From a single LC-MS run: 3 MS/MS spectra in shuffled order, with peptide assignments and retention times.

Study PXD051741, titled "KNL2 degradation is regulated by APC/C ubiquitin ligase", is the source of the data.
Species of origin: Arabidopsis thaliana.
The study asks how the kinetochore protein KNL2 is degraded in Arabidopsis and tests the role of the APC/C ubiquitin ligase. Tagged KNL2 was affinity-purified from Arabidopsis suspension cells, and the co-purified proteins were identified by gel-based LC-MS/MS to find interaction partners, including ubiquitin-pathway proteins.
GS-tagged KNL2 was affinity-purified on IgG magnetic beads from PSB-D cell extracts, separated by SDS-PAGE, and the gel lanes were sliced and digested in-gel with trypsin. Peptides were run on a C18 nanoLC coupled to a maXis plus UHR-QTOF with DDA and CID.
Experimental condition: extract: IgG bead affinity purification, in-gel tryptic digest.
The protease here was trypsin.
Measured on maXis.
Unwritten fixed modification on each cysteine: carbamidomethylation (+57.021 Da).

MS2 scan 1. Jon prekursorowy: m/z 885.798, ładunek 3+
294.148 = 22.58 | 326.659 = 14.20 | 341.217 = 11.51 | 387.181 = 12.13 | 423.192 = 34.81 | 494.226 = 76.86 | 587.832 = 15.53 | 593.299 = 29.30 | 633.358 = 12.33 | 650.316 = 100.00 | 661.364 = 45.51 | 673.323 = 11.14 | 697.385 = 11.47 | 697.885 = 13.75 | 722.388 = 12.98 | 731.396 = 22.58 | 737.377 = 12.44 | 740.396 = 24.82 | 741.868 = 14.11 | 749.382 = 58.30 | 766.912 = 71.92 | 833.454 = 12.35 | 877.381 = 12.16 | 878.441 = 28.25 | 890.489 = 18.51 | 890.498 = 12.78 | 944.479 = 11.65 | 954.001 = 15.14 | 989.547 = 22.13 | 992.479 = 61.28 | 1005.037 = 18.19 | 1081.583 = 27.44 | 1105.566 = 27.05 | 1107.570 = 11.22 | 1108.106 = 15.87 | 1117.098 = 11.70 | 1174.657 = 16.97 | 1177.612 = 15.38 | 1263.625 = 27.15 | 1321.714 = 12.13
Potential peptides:
#1 QLVAQGHVLDLFASALDQVGVAEM[Oxidation]K (prob. 0.99)
What each peak is:
y2 294.148
y3 423.192
y4 494.226
y5 593.299
y6 650.316
y7 749.382
y9 992.479
y10 1105.566
y12 1263.625
b3 341.217
b8 833.454
b11 1174.657
b11++ 587.832
b12 1321.714
b12++ 661.364
b14++ 740.396
b18++ 954.001
b21++ 1081.583
b22++ 1117.098
b14-H2O++ 731.396
b15-H2O++ 766.912
b22-H2O++ 1108.106
Elution time: 69.6 minutes

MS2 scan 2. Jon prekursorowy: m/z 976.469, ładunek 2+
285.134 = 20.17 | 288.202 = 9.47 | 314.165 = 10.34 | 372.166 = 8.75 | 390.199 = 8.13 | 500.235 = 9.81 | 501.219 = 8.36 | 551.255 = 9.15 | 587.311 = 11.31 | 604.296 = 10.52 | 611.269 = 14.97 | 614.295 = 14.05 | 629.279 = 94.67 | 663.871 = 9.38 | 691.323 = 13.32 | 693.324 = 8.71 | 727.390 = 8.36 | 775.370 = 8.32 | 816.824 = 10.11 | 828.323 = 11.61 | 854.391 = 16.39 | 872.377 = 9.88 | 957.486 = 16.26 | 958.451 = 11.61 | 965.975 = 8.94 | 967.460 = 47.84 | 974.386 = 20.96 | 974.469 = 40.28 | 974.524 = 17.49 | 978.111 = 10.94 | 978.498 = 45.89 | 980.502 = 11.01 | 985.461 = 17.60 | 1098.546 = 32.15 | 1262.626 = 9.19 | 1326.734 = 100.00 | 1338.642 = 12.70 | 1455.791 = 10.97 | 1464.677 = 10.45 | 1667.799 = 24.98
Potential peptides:
#1 FHSEIEELLYSDVENK (prob. 0.99)
What each peak is:
y3 390.199
y5 604.296
y6 691.323
y7 854.391
y8 967.460
y11 1338.642
y14 1667.799
b2 285.134
b3 372.166
b5 614.295
b7 872.377
b8 985.461
b9 1098.546
internal EIEE 501.219
Elution time: 55.2 minutes

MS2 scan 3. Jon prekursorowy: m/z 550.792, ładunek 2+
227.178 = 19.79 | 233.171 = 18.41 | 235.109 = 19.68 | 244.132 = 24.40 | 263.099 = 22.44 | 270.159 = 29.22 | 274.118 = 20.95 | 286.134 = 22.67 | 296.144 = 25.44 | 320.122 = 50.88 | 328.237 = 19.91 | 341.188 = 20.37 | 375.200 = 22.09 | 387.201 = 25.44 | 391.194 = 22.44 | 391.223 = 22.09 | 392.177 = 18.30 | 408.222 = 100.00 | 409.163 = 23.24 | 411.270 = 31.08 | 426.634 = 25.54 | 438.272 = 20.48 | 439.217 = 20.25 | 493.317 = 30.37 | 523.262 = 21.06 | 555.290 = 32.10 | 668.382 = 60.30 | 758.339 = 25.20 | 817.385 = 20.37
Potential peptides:
#1 GDFIIFFNK (prob. 0.99)
What each peak is:
y3 408.222
y4 555.290
y5 668.382
b3 320.122
y2-NH3 244.132
y3-NH3 391.194
Elution time: 59.3 minutes